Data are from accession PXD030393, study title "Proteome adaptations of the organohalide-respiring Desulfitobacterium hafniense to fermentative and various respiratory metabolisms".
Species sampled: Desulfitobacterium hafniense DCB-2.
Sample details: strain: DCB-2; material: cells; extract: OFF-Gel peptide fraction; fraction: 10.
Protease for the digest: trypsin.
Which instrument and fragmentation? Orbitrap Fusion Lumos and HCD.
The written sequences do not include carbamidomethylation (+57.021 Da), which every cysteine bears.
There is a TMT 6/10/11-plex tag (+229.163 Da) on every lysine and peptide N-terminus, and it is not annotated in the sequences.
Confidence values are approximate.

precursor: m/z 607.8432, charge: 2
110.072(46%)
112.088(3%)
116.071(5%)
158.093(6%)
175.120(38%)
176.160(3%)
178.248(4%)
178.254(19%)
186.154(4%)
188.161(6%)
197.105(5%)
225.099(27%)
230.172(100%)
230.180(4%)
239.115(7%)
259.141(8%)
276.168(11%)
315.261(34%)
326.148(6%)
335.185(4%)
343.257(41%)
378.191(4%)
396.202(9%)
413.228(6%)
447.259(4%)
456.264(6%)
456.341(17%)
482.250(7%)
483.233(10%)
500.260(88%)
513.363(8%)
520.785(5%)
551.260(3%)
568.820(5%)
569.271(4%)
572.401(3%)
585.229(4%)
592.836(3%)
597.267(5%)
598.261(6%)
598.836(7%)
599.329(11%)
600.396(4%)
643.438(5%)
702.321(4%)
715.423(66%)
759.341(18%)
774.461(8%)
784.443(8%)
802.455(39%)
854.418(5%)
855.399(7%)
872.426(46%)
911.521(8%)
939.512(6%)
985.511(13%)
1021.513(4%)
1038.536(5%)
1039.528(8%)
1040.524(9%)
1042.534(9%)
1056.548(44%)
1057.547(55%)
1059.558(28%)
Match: ILGSDSHTR [0.99]
Mods: only the fixed ones
Mass error: +8.3 ppm
Protein: Aconitate hydratase domain protein (Dhaf_1133, B8FZW9)
Residues: 163-171
Protein's organism: Desulfitobacterium hafniense
Order not shown by the fragments: none
Fragment matches: 110.072 is immonium H, 112.088 is immonium R-NH3, 158.093 is y1-NH3+, 175.120 is y1+, 197.105 is int. SH-CO, 225.099 is int. SH, 230.172 is tag ion, 239.115 is int. HT, 259.141 is y2-NH3+, 276.168 is y2+, 315.261 is a1+, 326.148 is int. SHT, 343.257 is b1+, 396.202 is y3-NH3+, 413.228 is y3+, 456.341 is b2+, 482.250 is y4-H2O+, 483.233 is y4-NH3+, 500.260 is y4+, 513.363 is b3+, 520.785 is b8++, 572.401 is a4+, 598.261 is y5-NH3+, 598.836 is parent-H2O++, 599.329 is parent-NH3++, 600.396 is b4+, 702.321 is y6+, 715.423 is b5+, 759.341 is y7+, 774.461 is a6+, 784.443 is b6-H2O+, 802.455 is b6+, 854.418 is y8-H2O+, 855.399 is y8-NH3+, 872.426 is y8+, 911.521 is a7+, 939.512 is b7+